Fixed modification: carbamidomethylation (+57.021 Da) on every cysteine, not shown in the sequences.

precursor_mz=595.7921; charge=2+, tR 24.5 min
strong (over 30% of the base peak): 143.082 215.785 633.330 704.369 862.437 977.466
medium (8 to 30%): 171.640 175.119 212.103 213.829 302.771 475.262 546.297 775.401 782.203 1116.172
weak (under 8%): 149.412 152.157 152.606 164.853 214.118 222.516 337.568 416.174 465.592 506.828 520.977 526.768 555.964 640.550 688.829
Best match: VGGDSAGDLMIR 90%
PTMs: none | Matched intensity: 40% | Backbone bonds with an ion: 5 of 11 | Protein's organism: Homo sapiens | Precursor neutral mass: 1189.570 Da | Order not shown by the fragments: V1-G3, G7-I11
Peak labels: {"y1": 175.119, "b3": 214.118, "b5": 416.174, "y6": 704.369, "y7": 775.401, "y8": 862.437, "y9": 977.466}

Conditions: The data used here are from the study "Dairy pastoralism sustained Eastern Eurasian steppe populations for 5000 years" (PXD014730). The sample is from Homo sapiens. Conditions of this sample: material: dental calculus; extract: demineralized, SP3 protein extraction. Enzymatic digestion was performed using trypsin. The measurements were made on Q Exactive.